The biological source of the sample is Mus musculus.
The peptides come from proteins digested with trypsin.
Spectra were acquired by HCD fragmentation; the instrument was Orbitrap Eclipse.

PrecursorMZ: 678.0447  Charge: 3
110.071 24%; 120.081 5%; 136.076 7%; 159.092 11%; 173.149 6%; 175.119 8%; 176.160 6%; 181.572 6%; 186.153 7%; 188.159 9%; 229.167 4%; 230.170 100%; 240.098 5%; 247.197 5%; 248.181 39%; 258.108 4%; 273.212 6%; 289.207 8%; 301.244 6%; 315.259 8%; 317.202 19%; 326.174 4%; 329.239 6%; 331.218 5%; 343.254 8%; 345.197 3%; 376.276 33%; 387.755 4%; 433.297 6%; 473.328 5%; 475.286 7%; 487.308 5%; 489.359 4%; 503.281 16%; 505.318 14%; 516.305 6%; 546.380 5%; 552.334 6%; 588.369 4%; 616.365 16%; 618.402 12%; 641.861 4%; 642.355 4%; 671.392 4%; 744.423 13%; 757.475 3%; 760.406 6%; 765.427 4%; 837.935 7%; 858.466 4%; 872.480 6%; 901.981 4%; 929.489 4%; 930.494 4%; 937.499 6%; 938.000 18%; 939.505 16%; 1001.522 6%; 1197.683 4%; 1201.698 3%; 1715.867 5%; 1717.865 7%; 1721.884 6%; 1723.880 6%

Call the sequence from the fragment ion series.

For precursor m/z 678.0447 and charge 3+: neutral mass 2031.112 Da.

y ions in order from the C-terminus, measured from water plus a proton (19.018):
y1 376.276: +357.258 = K(+229.16)
y2 505.318: +129.042 = E
y3 618.402: +113.084 = L/I
Going from the last y ion to the whole peptide (MH+): 1413.72 = a gap that this step does not resolve

Starting from a proton (1.007), the b series reads from the N-terminus:
b1 317.202: +316.195 = S with the terminal +229.16
b2 503.281: +186.079 = W
b3 616.365: +113.084 = L/I
b4 744.423: +128.058 = Q
b5 872.480: +128.057 = Q
b6 1001.522: +129.042 = E

b 1001.522 plus y 618.402 differs from the neutral mass plus two protons by 413.20 = a gap that this step does not resolve

From these steps alone: [TMT6plex]-SWLQQE<413.20>LEK[TMT6plex]. L = Leu or Ile.

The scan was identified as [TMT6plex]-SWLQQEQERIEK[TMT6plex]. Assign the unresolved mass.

QER weighs 413.202, for the gap of 413.20.
Its calculated mass is 2031.115 Da, and the precursor gives 2031.112.

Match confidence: 99%
Peak labels: y1 at 376.28; y2 at 505.32; y3 at 618.40; y4^2 at 387.76; y6^2 at 516.31; y10^2 at 765.43; y11^2 at 858.47; b1 at 317.20; b2 at 503.28; b3 at 616.37; b4 at 744.42; b5 at 872.48; b6 at 1001.52; y2-H2O at 487.31; y4-NH3 at 757.48; a1 at 289.21; a2 at 475.29; a3 at 588.37; immonium W at 159.09; cleaved tag at 230.17